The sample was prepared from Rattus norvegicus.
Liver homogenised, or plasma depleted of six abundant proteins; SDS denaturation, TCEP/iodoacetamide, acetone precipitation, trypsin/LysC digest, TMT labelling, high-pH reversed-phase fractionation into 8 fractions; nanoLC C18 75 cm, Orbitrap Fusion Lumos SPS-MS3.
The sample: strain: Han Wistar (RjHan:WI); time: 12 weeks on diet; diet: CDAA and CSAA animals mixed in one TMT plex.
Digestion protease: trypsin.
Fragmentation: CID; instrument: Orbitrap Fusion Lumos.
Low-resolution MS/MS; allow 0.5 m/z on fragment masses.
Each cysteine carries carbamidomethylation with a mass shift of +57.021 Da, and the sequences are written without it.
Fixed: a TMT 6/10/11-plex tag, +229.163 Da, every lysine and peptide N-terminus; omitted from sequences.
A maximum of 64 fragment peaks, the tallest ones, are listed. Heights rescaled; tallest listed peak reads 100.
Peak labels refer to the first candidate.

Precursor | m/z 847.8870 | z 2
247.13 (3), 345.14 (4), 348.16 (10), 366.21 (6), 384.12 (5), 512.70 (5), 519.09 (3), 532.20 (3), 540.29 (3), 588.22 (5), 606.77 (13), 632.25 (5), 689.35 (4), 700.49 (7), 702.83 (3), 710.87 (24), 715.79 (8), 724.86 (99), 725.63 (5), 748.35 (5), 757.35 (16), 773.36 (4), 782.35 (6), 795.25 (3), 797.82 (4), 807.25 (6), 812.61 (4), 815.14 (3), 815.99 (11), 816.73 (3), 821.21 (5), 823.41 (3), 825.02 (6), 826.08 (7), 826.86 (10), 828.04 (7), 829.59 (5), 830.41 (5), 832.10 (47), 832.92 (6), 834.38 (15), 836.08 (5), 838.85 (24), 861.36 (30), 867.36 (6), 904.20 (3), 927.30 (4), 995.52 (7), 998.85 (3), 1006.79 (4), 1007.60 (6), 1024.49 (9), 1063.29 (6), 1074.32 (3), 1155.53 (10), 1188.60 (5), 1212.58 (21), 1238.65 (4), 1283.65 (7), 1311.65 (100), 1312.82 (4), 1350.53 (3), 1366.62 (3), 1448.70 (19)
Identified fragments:
y2 +PM	247.13
y3 +H	384.12
y5 +GV	540.29
y7 +YM	834.38
y10^2 +GGD	532.20
y13 +SSL	1350.53
b1 +D	345.14
b5	689.35
b7 +GD	861.36
b8 +Y	1024.49
b9 +M	1155.53
b10 +G	1212.58
b11 +V	1311.65
b12 +H	1448.70
b12^2	724.86
y3-H2O	366.21
a11	1283.65
precursor-H2O^2	838.85
b11 13C	1312.82
Shortlist: {"DSSLGGDYMGVHPM": "99%"}
Elemental formula: C69[13C]4H112N17[15N]O24S2
Bonds covered: 9 of 13
Source protein: Bile acid-CoA:amino acid N-acyltransferase (Baat, Q63276)
Residues: 63-76
Taxon: Rattus norvegicus
Precursor neutral mass: 1693.759 Da
Order not shown by the fragments: S2-L4, G6-D7, P13-M14